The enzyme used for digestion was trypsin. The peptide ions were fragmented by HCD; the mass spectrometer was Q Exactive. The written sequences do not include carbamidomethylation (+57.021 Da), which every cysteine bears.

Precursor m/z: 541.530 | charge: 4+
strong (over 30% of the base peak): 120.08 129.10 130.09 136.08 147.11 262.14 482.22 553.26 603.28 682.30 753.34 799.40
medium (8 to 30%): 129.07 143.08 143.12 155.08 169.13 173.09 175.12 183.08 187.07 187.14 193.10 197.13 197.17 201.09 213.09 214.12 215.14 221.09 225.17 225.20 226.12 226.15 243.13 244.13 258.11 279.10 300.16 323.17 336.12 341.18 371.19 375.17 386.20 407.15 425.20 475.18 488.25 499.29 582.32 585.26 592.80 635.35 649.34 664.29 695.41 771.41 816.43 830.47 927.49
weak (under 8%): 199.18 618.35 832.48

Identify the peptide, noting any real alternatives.
KPDFDPVKAGELLAEAGYDK, secure

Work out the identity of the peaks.
- 120.08: F immonium
- 129.07: AG internal
- 129.10: y1-H2O
- 130.09: y1-NH3
- 136.08: Y immonium
- 147.11: y1
- 169.13: PV-CO internal
- 173.09: AE-CO internal
- 183.08: AE-H2O internal
- 187.07: GE internal
- 193.10: GY-CO internal
- 197.13: PV internal
- 201.09: AE internal
- 213.09: PD internal
- 215.14: EL-CO internal
- 221.09: GY internal
- 226.15: b2
- 243.13: EL internal
- 244.13: y2-H2O
- 258.11: AGE internal
- 262.14: y2
- 279.10: YD internal
- 300.16: GEL internal
- 323.17: b3-H2O
- 336.12: GYD internal
- 341.18: b3
- 371.19: AGEL internal
- 386.20: KAGE internal
- 407.15: AGYD internal
- 425.20: y3
- 475.18: PDFD internal
- 482.22: y4
- 488.25: b4
- 553.26: y5
- 582.32: PVKAGE internal
- 585.26: b5-H2O
- 592.80: b11 2+
- 603.28: b5
- 649.34: b12 2+
- 664.29: y6-H2O
- 682.30: y6
- 753.34: y7
- 771.41: a7
- 799.40: b7
- 927.49: b8